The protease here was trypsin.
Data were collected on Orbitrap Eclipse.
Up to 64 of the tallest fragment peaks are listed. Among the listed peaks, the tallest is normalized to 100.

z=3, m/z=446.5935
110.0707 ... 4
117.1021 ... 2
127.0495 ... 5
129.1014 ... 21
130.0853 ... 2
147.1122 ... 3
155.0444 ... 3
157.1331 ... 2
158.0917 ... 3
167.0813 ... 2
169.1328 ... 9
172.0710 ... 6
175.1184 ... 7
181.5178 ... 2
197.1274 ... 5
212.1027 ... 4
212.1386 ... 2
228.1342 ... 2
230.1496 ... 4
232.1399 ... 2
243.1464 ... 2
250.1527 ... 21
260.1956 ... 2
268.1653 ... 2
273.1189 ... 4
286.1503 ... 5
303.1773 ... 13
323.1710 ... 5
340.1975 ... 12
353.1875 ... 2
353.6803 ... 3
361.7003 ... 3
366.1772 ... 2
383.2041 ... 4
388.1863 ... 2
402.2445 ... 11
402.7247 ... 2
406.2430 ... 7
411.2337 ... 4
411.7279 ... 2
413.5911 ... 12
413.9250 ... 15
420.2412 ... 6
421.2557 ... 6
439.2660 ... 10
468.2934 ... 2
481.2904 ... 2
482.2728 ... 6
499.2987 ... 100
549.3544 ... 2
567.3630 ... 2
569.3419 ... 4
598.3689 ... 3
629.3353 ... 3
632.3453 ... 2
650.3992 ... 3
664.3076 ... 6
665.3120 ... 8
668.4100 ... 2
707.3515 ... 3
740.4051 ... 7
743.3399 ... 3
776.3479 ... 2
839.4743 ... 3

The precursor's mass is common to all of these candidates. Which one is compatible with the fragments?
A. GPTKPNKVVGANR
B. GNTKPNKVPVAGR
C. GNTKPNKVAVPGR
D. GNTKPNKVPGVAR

Choice B, GNTKPNKVPVAGR. Counting the matched b and y ions gives 1 for A, 12 for B, 10 for C and 10 for D.

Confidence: 0.99
Marked peaks:
  155.0444 b2-NH3
  158.0917 y1-NH3
  169.1328 internal-VP-CO
  172.0710 b2
  175.1184 y1
  197.1274 internal-VP
  212.1027 internal-PN
  212.1386 internal-TK-H2O
  228.1342 internal-VAG
  230.1496 internal-TK
  232.1399 y2
  243.1464 internal-NK
  250.1527 y5(2+)
  268.1653 internal-PVA
  273.1189 b3
  286.1503 y3-NH3
  303.1773 y3
  340.1975 internal-KPN
  361.7003 b7-H2O(2+)
  383.2041 b4-H2O
  402.2445 y4
  411.2337 b8-H2O(2+)
  411.7279 b8-NH3(2+)
  420.2412 b8(2+)
  439.2660 internal-PNKV
  468.2934 internal-KPNK
  482.2728 y5-NH3
  499.2987 y5
  598.3689 y6
  740.4051 b7
  839.4743 b8